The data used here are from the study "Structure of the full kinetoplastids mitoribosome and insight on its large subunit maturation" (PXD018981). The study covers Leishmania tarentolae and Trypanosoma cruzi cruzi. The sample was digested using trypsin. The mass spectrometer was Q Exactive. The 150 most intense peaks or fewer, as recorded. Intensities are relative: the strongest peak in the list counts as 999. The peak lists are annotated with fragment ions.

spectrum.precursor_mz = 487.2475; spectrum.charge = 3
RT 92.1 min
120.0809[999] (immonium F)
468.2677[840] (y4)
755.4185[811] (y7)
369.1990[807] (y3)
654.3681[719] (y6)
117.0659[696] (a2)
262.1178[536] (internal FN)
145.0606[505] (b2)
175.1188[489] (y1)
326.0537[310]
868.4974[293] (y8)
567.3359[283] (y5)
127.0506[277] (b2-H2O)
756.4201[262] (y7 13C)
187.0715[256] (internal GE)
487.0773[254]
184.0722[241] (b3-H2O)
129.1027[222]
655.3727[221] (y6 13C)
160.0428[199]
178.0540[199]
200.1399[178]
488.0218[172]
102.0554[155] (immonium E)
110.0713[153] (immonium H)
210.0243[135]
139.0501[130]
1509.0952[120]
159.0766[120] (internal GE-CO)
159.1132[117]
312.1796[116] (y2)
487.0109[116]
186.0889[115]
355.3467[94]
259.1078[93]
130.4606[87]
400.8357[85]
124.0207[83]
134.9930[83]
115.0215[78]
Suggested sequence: GSGEFNLTSVVGHR
Assignment confidence: confident, 99%
Close rivals: -
PTMs: none | Molecular formula: C62H98N20O21 | Precursor mass error: -0.6 ppm | Source protein: Uncharacterized protein (LtaPh_1612200, A0A640KCQ4) | Location: 1712-1725 | Organism: Leishmania tarentolae | Neutral mass: 1458.721 Da | Order not shown by the fragments: G1-S2, G3-N6